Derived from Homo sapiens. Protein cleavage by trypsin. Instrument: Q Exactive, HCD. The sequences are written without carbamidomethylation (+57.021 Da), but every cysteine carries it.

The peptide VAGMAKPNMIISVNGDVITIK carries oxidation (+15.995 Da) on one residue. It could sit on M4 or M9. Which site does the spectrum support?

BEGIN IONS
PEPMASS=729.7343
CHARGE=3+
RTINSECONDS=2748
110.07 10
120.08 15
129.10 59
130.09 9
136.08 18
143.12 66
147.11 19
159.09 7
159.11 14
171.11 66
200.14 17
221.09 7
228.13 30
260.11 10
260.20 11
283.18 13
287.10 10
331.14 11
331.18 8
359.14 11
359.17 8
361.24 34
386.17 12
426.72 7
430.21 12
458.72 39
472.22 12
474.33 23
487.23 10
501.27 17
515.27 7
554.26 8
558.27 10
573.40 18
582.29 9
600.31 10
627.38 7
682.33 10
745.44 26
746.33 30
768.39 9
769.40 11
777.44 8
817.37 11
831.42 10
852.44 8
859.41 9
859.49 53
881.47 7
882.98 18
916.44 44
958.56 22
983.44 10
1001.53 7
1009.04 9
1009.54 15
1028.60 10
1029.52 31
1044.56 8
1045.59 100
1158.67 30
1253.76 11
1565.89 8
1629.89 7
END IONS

Answer: M9 (VAGMAKPNM[Oxidation]IISVNGDVITIK). ion(s): b4 at 359.17, b5 at 430.21 and b8 at 769.40 | fits: M9 | does not fit: M4.

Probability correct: 99%
Fragment annotation:
129.10 y1-18
130.09 y1-17
143.12 a2
147.11 y1
171.11 b2
200.14 a3
228.13 b3
260.11 internal AGM
260.20 y2
287.10 internal NGD
331.14 internal AGMA
331.18 a4
359.14 internal PNM[Oxidation]
359.17 b4
361.24 y3
386.17 internal VNGD
430.21 b5
458.72 b9^2
472.22 internal PNM[Oxidation]I
474.33 y4
487.23 internal KPNM[Oxidation]
515.27 b10^2
573.40 y5
627.38 y12-18^2
745.44 y7
769.40 b8
852.44 b9-64
859.49 y8
916.44 b9
958.56 y9
1001.53 a10
1009.04 y19^2
1009.54 y19^2 isotope
1029.52 b10
1044.56 y20^2
1045.59 y10
1158.67 y11
1565.89 y15-64
1629.89 y15